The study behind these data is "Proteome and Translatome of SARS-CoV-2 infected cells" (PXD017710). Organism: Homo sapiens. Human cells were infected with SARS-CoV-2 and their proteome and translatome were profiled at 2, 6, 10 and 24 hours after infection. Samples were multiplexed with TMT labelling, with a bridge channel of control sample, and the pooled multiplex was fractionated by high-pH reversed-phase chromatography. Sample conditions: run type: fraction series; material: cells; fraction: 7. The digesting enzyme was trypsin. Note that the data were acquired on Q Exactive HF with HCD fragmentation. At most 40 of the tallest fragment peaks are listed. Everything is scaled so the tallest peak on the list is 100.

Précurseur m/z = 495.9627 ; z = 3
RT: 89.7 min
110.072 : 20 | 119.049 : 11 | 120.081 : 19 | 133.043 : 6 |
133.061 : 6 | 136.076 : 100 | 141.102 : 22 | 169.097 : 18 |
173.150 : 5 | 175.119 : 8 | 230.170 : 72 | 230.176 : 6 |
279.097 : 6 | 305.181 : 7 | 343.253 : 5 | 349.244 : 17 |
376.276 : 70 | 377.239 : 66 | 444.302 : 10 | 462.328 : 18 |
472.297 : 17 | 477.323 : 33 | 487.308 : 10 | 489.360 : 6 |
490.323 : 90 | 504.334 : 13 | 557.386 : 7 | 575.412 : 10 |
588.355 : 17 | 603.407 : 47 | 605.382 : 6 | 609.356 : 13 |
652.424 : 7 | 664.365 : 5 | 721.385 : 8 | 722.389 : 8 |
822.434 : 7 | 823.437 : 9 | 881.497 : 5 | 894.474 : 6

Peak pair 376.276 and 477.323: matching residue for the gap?
The gap amounts to 101.047; the matching residue is threonine (T) at residue mass 101.048.

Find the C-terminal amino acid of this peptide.
Residue: lysine (K).

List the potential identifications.
(tmt)-FLLYDQTK(tmt) - 0.99

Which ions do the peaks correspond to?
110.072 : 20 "none" | 119.049 : 11 "none" | 120.081 : 19 "immonium F" | 133.043 : 6 "none" |
133.061 : 6 "none" | 136.076 : 100 "immonium Y" | 141.102 : 22 "none" | 169.097 : 18 "none" |
173.150 : 5 "none" | 175.119 : 8 "none" | 230.170 : 72 "intact tag" | 230.176 : 6 "none" |
279.097 : 6 "internal YD" | 305.181 : 7 "none" | 343.253 : 5 "none" | 349.244 : 17 "a1" |
376.276 : 70 "y1" | 377.239 : 66 "b1" | 444.302 : 10 "none" | 462.328 : 18 "a2" |
472.297 : 17 "none" | 477.323 : 33 "y2" | 487.308 : 10 "none" | 489.360 : 6 "none" |
490.323 : 90 "b2" | 504.334 : 13 "none" | 557.386 : 7 "none" | 575.412 : 10 "a3" |
588.355 : 17 "y3-17" | 603.407 : 47 "b3" | 605.382 : 6 "y3" | 609.356 : 13 "none" |
652.424 : 7 "none" | 664.365 : 5 "none" | 721.385 : 8 "none" | 722.389 : 8 "none" |
822.434 : 7 "none" | 823.437 : 9 "none" | 881.497 : 5 "b5" | 894.474 : 6 "none"

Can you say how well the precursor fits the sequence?
The deviation from the calculated m/z of 495.9621 is +1.2 ppm.

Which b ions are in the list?
b1, b2, b3 and b5.

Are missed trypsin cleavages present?
Count: 0.

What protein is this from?
Polymerase delta-interacting protein 2 (POLDIP2, Q9Y2S7), residues 200 to 207.